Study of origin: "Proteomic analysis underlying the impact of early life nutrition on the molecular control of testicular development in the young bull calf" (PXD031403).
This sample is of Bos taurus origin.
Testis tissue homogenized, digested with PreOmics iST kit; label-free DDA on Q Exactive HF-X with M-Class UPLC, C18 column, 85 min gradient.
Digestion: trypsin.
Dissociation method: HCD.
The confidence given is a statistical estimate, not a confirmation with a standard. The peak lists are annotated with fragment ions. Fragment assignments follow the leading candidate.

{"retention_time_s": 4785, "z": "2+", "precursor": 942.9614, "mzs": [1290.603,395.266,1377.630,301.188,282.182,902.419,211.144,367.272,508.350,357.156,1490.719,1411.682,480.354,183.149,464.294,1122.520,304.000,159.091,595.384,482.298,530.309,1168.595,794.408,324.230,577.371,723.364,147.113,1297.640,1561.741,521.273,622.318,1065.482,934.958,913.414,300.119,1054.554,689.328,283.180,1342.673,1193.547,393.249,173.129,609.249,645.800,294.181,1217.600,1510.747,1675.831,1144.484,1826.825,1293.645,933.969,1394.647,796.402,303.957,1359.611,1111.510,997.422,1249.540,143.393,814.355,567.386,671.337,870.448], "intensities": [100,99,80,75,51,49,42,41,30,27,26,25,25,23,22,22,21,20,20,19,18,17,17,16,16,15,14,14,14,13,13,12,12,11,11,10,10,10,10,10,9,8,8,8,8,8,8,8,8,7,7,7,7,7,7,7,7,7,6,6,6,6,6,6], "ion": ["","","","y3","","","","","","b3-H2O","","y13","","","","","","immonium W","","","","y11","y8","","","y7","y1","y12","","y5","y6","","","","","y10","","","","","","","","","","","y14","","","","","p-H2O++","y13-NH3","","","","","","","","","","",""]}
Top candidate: WSTVNENLFATTGYPGK [99%]
Monoisotopic mass: 1883.9054 Da
Intensity explained: 23%
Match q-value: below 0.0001
Protein's organism: Bos taurus
Residues whose order the peaks leave open: W1-T3, L8-F9, G13-Y14, P15-G16
Probably co-isolated: LPLAISPAGYPC(+57.02)DHVFK (2+, m/z 942.99): b2 211.144, y2 294.181, b3 324.230, y3 393.249, b4 395.266, b5 508.350, y4 530.309, b6 595.384, y7 902.419, y8 1065.482, y12 1377.630, y14 1561.741